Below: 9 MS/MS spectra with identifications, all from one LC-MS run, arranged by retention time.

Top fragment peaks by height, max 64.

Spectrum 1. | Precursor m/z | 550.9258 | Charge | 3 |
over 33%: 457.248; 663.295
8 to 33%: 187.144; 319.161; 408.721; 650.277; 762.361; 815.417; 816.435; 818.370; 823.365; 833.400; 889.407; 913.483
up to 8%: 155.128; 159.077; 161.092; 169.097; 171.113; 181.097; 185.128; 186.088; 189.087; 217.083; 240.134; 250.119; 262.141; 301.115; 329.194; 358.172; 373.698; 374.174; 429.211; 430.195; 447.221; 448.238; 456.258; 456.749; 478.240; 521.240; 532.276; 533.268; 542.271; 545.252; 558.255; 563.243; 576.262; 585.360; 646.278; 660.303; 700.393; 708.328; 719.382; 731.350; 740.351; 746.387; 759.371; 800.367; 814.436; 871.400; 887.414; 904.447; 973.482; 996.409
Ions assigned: 240.134 (int. PAA) | 262.141 (y2) | 301.115 (int. QGD) | 319.161 (y3) | 358.172 (b2) | 374.174 (b5 2+) | 429.211 (y4-H2O) | 430.195 (y4-NH3) | 447.221 (y4) | 521.240 (b3) | 545.252 (parent-NH3 3+) | 558.255 (y5-H2O) | 576.262 (y5) | 650.277 (b4) | 663.295 (y6) | 759.371 (y13-H2O 2+) | 762.361 (y7) | 818.370 (b6) | 833.400 (y8) | 871.400 (b7-H2O) | 887.414 (y9-NH3) | 889.407 (b7) | 904.447 (y9)
Sequence: DK(gg)YEPAAVSEQGDK (very high)
Molecular formula: C69H107N19O28
Precursor mass error: +1.4 ppm
Neutral mass: 1649.756 Da

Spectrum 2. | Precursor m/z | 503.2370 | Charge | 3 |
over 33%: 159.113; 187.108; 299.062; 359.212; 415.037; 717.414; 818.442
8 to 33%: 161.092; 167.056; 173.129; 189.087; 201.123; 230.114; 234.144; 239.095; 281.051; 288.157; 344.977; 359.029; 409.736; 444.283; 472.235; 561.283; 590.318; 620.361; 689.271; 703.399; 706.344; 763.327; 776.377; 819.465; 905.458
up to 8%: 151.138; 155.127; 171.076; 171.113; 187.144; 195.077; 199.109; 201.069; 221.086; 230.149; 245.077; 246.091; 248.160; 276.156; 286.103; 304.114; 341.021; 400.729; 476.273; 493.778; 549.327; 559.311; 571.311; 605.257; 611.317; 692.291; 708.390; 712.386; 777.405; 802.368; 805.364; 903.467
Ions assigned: 230.114 (b4 2+) | 230.149 (b2) | 234.144 (y2) | 444.283 (y4) | 559.311 (y5) | 689.271 (b6) | 706.344 (y6) | 802.368 (b7)
Sequence: TKNDDDIM(ox)DPISK (high)
Molecular formula: C61H102N16O26S
Precursor mass error: +1.3 ppm
Neutral mass: 1506.689 Da
Probably co-isolated: TSDLNSLEK, 2+, precursor 503.76. Ions: 189.087 (b2) | 276.156 (y2) | 304.114 (b3) | 476.273 (y4) | 590.318 (y5) | 703.399 (y6) | 905.458 (y8)

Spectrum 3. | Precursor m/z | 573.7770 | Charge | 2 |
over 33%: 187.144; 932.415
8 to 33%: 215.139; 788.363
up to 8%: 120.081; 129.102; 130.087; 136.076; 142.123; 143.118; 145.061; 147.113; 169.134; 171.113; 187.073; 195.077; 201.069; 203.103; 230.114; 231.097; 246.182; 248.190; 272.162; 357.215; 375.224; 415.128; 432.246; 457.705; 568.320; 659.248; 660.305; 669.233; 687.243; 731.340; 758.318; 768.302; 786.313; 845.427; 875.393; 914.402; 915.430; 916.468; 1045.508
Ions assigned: 129.102 (y1-H2O) | 130.087 (y1-NH3) | 143.118 (int. LG-CO) | 145.061 (int. GS) | 147.113 (y1) | 171.113 (int. LG) | 187.073 (int. GE) | 187.144 (a2) | 215.139 (b2) | 246.182 (y2) | 272.162 (b3) | 357.215 (y3-H2O) | 375.224 (y3) | 415.128 (int. C[+125.0477]GE) | 432.246 (y4) | 457.705 (y9-H2O 2+) | 660.305 (y5) | 731.340 (y6) | 788.363 (y7) | 875.393 (y8) | 914.402 (y9-H2O) | 932.415 (y9) | 1045.508 (y10)
Sequence: TLGSGAC[+125.0477]GEVK (high)
Neutral mass: 1145.539 Da

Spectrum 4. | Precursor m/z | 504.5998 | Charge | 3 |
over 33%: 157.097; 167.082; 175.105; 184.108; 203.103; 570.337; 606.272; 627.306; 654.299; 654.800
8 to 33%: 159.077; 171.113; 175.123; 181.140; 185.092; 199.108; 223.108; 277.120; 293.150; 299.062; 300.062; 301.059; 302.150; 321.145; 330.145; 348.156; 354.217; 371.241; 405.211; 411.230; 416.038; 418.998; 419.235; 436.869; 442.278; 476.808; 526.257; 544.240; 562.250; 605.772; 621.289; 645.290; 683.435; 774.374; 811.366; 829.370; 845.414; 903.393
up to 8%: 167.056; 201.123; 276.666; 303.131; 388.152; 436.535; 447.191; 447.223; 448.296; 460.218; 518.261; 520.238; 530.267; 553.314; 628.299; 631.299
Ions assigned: 171.113 (a2) | 199.108 (b2) | 354.217 (y3-NH3) | 371.241 (y3) | 442.278 (y4) | 530.267 (b5) | 553.314 (y5-NH3) | 570.337 (y5) | 645.290 (b6) | 811.366 (b8-H2O) | 829.370 (b8)
Sequence: TPPYADPSLQAPVR (high)
Molecular formula: C68H106N18O21
Precursor mass error: -0.3 ppm
Neutral mass: 1510.778 Da

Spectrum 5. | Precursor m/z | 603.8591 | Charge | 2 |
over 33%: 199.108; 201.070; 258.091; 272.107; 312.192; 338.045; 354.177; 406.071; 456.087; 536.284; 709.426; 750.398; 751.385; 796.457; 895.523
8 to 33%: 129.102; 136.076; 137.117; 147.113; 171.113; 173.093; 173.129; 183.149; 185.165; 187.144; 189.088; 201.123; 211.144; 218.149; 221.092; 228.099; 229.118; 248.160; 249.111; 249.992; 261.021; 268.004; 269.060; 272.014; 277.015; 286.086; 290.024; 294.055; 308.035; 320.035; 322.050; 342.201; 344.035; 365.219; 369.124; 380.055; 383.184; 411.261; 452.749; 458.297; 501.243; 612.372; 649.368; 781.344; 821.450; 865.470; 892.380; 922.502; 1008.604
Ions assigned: 129.102 (y1-H2O) | 147.113 (y1) | 171.113 (a2) | 199.108 (b2) | 248.160 (y2) | 312.192 (b3) | 365.219 (int. PGPL) | 411.261 (b4) | 458.297 (y4) | 612.372 (y6) | 709.426 (y7) | 796.457 (y8) | 895.523 (y9) | 1008.604 (y10)
Sequence: TPLVSPPGPLTK (very high)
Molecular formula: C56H95N13O16
Precursor mass error: +1.4 ppm
Neutral mass: 1205.704 Da

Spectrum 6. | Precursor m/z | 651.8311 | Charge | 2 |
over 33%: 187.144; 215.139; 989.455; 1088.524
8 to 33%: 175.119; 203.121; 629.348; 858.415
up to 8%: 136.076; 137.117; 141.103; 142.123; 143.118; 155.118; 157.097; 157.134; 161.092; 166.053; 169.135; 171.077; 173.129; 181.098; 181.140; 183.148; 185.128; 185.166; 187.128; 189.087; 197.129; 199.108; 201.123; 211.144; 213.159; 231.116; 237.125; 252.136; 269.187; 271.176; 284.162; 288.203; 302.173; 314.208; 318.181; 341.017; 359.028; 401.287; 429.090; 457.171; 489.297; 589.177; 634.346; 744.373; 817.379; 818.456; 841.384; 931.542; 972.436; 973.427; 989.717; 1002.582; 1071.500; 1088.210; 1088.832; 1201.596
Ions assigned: 175.119 (y1) | 185.166 (int. IV-CO) | 187.144 (a2) | 197.129 (b2-H2O) | 203.121 (int. VM-CO) | 213.159 (int. IV) | 215.139 (b2) | 231.116 (int. VM) | 271.176 (y2-NH3) | 288.203 (y2) | 314.208 (b3) | 401.287 (y3) | 589.177 (int. MNDC[+125.0477]) | 629.348 (y4) | 744.373 (y5) | 841.384 (y6-NH3) | 858.415 (y6) | 972.436 (y7-NH3) | 989.455 (y7) | 1071.500 (y8-NH3) | 1088.524 (y8)
Sequence: TIVMNDC[+125.0477]IIR (high)
Neutral mass: 1301.648 Da

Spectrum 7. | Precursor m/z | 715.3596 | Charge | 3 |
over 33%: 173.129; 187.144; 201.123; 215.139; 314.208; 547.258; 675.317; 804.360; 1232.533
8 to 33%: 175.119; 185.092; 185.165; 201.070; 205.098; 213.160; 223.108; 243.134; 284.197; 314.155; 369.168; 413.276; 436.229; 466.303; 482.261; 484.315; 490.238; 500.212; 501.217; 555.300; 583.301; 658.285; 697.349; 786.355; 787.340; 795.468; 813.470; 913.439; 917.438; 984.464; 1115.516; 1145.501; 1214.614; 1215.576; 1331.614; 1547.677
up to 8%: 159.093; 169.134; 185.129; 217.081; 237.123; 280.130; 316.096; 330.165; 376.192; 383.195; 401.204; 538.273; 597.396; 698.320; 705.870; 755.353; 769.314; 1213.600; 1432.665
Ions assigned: 173.129 (a2) | 175.119 (y1) | 185.129 (int. AL) | 185.165 (int. VL-CO) | 201.123 (b2) | 213.160 (int. VL) | 215.139 (int. LE-CO) | 217.081 (int. DT) | 243.134 (int. LE) | 284.197 (int. LVA) | 314.208 (b3) | 316.096 (int. SC[+125.0477]) | 330.165 (int. LDT) | 376.192 (y3) | 401.204 (int. ALDT) | 413.276 (b4) | 466.303 (b5-H2O) | 484.315 (b5) | 490.238 (y4) | 547.258 (y5) | 597.396 (b6) | 658.285 (y6-NH3) | 675.317 (y6) | 786.355 (y7-H2O) | 787.340 (y7-NH3) | 795.468 (b8-H2O) | 804.360 (y7) | 813.470 (b8) | 917.438 (y8) | 1145.501 (y9) | 1232.533 (y10) | 1331.614 (y11) | 1547.677 (y13)
Sequence: TVLVALDTVSC[+125.0477]LEQGNNSR (high)
Neutral mass: 2143.057 Da

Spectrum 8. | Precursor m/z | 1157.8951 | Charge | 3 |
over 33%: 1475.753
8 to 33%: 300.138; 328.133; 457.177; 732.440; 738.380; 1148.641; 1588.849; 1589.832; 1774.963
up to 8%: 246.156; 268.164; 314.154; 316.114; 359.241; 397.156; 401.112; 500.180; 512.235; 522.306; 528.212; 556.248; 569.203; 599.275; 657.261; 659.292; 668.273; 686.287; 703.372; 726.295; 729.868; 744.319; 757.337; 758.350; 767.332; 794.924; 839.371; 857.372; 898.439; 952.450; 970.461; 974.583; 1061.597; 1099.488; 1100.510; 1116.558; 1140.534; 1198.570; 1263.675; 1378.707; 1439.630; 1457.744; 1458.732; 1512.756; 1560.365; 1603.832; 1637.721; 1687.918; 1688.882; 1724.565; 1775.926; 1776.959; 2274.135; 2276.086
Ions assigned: 246.156 (y2) | 300.138 (a2) | 316.114 (int. DAE) | 328.133 (b2) | 359.241 (y3) | 401.112 (int. GDC[+125.0477]) | 457.177 (int. C[+125.0477]ID) | 500.180 (int. VGDC[+125.0477]) | 522.306 (y4) | 528.212 (int. C[+125.0477]IDA) | 556.248 (b4) | 729.868 (y12-NH3 2+) | 732.440 (y6) | 738.380 (y12 2+) | 744.319 (int. PDDSSK[+114.0429]) | 794.924 (y13 2+) | 839.371 (b7-H2O) | 857.372 (b7) | 952.450 (b8-H2O) | 970.461 (b8) | 974.583 (y7) | 1061.597 (y8) | 1099.488 (b9) | 1148.641 (y9) | 1198.570 (b10) | 1263.675 (y10) | 1378.707 (y11) | 1457.744 (y12-H2O) | 1458.732 (y25 2+) | 1475.753 (y12) | 1588.849 (y13) | 1687.918 (y14) | 1774.963 (y15) | 2274.135 (y19)
Sequence: VC[+125.0477]IDAETLEVGDC[+125.0477]VSVIPDDSSK[+114.0429]PLYLAR (high)
Neutral mass: 3470.663 Da

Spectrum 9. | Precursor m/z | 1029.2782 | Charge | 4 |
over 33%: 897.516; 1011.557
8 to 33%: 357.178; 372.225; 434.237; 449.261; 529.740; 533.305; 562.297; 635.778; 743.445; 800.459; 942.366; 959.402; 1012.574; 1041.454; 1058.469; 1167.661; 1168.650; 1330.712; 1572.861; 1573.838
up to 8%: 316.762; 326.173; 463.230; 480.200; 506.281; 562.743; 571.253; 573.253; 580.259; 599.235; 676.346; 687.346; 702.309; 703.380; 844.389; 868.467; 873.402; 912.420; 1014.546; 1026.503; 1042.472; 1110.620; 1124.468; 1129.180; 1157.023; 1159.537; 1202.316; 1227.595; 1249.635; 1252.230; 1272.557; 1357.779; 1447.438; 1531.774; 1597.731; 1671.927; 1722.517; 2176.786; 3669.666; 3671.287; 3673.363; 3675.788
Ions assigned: 357.178 (int. LDQ) | 372.225 (y7 2+) | 434.237 (y4) | 449.261 (y9 2+) | 463.230 (int. K(gg)YG) | 480.200 (b8 2+) | 506.281 (y10 2+) | 529.740 (b9 2+) | 533.305 (y5) | 562.297 (int. VK(gg)YG) | 571.253 (b10-H2O 2+) | 580.259 (b10 2+) | 599.235 (b5-NH3) | 635.778 (b11-H2O 2+) | 743.445 (y7) | 800.459 (y8) | 873.402 (b15 2+) | 897.516 (y9) | 942.366 (b8-NH3) | 959.402 (b8) | 1011.557 (y10) | 1014.546 (y18 2+) | 1041.454 (b9-NH3) | 1058.469 (b9) | 1110.620 (y11) | 1157.023 (b20-NH3 2+) | 1167.661 (y12) | 1227.595 (b32 3+) | 1330.712 (y13) | 1572.861 (y14) | 1671.927 (y15)
Sequence: QEDKDDLDVTELTNEDLLDQLVK(gg)YGVNPGPIVGTTR (high)
Molecular formula: C176H285N47O66
Precursor mass error: +10.9 ppm
Neutral mass: 4113.084 Da

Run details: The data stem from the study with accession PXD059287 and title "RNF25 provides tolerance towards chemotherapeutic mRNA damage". The sample was obtained from Homo sapiens. Experimental condition: strain: HAP1; material: cells; dose: 5 µM; time: 4 hours; extract: diGly (ubiquitin remnant) peptide enrichment. Proteins were subjected to digestion with trypsin. Spectra were acquired by HCD fragmentation; the instrument was Q Exactive Plus.